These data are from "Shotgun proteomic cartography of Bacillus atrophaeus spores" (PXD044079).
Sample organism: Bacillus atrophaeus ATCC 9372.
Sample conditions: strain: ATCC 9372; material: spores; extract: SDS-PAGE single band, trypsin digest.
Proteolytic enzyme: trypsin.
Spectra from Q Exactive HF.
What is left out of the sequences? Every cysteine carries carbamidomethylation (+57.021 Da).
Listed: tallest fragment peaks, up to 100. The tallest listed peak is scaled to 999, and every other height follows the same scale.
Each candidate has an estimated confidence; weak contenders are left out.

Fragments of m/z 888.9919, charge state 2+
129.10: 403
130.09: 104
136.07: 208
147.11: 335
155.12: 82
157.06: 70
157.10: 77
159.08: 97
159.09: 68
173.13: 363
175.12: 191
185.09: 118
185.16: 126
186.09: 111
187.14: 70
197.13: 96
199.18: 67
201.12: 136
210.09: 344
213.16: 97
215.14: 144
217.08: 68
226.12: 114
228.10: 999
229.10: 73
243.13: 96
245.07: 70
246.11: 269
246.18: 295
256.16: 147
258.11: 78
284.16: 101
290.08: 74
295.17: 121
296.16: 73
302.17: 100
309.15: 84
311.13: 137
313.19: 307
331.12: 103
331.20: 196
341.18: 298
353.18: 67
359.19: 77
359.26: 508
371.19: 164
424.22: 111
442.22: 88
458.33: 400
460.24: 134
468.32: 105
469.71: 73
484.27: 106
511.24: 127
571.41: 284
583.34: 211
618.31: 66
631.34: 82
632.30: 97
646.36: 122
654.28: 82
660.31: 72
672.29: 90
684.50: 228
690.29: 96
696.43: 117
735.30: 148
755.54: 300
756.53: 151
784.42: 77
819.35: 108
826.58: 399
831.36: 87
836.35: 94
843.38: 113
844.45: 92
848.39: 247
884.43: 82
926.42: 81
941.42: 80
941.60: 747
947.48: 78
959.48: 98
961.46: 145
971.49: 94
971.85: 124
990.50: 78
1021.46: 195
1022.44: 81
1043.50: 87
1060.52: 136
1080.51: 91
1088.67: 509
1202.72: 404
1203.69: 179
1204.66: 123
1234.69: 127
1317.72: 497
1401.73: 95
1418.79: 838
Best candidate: ASSITDNFDAALLVIVK 0.99
Mods: none
Formula: C80H133N19O26
Calculated monoisotopic mass: 1775.9669 Da
Precursor mass error: +1.3 ppm
Intensity explained: 61%
Source protein: Nucleotidyltransferase-like domain-containing protein (BATR1942_01950, A0ABM5LU24)
Position in protein: 30-46
Species: Bacillus atrophaeus
Neutral mass: 1775.969 Da
Order not fixed by the main ion series: A1-S2
Annotation: {"129.10": "y1-H2O", "130.09": "y1-NH3", "147.11": "y1", "159.08": "b2", "173.13": "int SI-CO", "185.16": "int LV-CO", "187.14": "int IT-CO", "197.13": "int IT-H2O", "201.12": "int SI", "213.16": "int LV", "215.14": "int IT", "217.08": "int TD", "228.10": "b3-H2O", "246.11": "b3", "246.18": "y2", "256.16": "int AAL", "258.11": "int DAA", "284.16": "int SIT-H2O", "302.17": "int SIT", "331.12": "int TDN", "331.20": "a4", "341.18": "b4-H2O", "359.19": "b4", "359.26": "y3", "371.19": "int DAAL", "442.22": "b5-H2O", "458.33": "y4", "460.24": "b5", "571.41": "y5", "672.29": "b7-NH3", "684.50": "y6", "755.54": "y7", "819.35": "b8-NH3", "826.58": "y8", "844.45": "y16-H2O++", "941.60": "y9", "1022.44": "b10", "1088.67": "y10", "1202.72": "y11", "1317.72": "y12", "1418.79": "y13"}